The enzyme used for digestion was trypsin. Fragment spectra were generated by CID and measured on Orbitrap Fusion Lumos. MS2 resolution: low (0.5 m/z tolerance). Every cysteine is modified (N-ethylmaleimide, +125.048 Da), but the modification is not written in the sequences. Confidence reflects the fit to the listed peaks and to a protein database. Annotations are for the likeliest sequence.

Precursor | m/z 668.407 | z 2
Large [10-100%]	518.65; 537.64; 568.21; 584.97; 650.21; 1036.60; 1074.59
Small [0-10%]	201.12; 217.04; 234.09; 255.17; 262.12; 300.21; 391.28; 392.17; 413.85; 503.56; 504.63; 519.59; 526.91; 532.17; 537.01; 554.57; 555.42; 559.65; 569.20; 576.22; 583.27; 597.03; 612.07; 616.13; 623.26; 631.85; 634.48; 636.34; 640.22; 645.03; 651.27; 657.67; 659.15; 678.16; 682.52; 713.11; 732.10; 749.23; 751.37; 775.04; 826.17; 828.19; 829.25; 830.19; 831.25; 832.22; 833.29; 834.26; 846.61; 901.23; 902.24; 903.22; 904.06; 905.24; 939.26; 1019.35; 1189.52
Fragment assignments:
| m/z | ion |
|---|---|
| 391.28 | y3 +IMK |
| 584.97 | y5 +PP |
| 713.11 | y6 +Q |
| 826.17 | y7 +I |
| 1036.60 | y9 +PI |
| 518.65 | y9++ |
| 300.21 | b3 +SLV |
| 623.26 | b6 +PII |
| 751.37 | b7 +Q |
| 1189.52 | b11 |
| 831.25 | b8-NH3 |
| 568.21 | y5-NH3 or y10++ |
| 832.22 | b8-NH3 isotope |
Best candidate: SLVPIIQPPIMK - very strong
Formula: C63H110N14O15S
Intensity explained: 50%
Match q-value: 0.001
Order not fixed by the main ion series: S1-V3, P4-I5, I10-M11